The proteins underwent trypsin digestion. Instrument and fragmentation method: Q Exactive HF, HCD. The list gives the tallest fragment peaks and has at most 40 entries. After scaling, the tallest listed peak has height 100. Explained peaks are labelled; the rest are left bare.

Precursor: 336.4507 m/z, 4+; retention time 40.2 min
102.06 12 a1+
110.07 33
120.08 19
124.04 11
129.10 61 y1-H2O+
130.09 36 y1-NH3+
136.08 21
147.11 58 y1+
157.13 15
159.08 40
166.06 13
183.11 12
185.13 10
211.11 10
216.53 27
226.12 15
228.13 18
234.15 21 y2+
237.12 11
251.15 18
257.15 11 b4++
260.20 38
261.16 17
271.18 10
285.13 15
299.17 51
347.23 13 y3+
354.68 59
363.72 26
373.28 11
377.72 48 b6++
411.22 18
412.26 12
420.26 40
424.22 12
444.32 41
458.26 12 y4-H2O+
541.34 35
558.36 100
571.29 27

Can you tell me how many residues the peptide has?
11 residues in total.

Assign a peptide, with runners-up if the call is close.
ERARLQLELSK
Confidence in the match: 99%

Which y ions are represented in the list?
y1, y2 and y3.

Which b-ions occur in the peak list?
b4 and b6.

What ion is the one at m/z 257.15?
You are looking at b4++ at m/z 257.15, which corresponds to the first 4 residues (ERAR), charge 2+.

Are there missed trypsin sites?
Yes: after R2 and R4 (2 in all).